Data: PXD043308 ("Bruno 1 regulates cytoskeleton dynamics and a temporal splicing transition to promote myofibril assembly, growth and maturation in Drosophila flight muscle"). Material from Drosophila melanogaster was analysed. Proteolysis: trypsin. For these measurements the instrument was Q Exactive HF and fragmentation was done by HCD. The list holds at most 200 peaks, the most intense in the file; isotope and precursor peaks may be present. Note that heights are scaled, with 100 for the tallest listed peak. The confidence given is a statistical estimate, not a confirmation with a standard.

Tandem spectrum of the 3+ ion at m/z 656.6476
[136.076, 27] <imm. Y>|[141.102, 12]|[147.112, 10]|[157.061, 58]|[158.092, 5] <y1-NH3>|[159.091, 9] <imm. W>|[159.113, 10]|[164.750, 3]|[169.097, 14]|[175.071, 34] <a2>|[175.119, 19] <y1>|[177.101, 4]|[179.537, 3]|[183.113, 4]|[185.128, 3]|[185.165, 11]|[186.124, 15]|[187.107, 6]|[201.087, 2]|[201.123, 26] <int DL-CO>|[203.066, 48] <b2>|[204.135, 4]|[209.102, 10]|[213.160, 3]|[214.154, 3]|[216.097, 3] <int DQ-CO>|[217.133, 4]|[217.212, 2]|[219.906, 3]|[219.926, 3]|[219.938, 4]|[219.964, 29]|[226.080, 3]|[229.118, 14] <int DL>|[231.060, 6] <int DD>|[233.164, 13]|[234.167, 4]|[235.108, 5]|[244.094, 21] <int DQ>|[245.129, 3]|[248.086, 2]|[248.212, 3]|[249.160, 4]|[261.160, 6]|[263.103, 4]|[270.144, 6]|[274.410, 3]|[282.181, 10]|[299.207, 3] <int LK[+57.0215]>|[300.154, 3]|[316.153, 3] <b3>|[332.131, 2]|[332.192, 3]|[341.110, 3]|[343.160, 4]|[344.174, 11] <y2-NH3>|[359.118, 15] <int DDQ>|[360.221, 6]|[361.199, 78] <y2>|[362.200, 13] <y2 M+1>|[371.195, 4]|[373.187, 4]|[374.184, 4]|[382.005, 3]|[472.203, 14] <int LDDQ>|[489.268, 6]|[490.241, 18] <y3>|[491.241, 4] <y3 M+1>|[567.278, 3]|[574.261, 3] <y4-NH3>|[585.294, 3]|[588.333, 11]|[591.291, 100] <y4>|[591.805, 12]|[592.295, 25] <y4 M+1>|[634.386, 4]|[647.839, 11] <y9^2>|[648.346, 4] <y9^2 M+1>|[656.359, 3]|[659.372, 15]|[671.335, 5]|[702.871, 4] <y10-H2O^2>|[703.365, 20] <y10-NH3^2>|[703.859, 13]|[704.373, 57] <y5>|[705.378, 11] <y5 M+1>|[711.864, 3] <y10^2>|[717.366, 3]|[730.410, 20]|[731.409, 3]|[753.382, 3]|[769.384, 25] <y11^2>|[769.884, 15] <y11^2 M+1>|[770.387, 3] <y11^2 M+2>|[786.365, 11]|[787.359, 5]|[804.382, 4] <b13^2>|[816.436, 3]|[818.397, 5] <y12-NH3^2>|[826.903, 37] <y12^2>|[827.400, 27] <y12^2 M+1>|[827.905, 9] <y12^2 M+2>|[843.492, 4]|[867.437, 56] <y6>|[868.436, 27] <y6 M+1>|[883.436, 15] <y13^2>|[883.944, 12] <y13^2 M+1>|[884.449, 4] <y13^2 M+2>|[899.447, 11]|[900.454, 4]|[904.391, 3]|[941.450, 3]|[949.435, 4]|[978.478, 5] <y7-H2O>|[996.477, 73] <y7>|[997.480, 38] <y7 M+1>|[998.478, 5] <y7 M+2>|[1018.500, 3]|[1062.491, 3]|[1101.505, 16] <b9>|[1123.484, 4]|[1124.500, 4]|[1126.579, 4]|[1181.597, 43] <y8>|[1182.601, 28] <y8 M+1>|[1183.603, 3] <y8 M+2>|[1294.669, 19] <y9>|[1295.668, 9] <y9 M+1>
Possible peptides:
- SDLDDQLK[+57.0215]EYITEWR (0.90)
Chemical formula: C86H130N22O31; Theoretical neutral mass: 1966.9272 Da; Precursor mass error: -3.2 ppm; Cleavages seen: 13 of 14; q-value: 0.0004; Stretches of unproven order: S1-D2